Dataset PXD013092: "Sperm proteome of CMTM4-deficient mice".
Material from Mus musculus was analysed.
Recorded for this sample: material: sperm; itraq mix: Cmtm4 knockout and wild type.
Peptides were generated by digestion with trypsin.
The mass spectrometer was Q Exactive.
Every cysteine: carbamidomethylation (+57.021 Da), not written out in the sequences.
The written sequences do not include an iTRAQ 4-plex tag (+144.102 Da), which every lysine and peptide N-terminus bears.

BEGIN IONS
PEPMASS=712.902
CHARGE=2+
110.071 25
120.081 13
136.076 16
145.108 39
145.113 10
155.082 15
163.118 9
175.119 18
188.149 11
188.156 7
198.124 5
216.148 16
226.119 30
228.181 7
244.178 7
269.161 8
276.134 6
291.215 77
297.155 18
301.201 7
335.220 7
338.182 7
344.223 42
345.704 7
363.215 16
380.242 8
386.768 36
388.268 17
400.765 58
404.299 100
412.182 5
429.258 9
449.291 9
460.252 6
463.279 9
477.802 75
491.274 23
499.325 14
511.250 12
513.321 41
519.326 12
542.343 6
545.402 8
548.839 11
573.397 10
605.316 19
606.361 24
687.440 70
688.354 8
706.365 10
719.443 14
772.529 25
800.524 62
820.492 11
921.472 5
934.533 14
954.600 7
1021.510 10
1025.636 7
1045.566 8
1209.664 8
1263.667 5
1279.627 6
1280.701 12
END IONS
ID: AFQNTLSDLK
Confidence: 99%
Chemical formula: C58[13C]6H105N15[15N]2O19
Share of listed intensity explained: 37%
Observed mass: 1423.789 Da
Residues the ladder does not order: none
Assigned peaks:
120.081	Imm-F
145.108	whole tag
188.149	a1
216.148	b1
291.215	y1
335.220	a2
363.215	b2
404.299	y2
463.279	a3
491.274	b3
519.326	y3
605.316	b4
606.361	y4
688.354	b5-H2O
706.365	b5
719.443	y5
820.492	y6
934.533	y7
1021.510	b8
1045.566	y8-NH3
1209.664	y9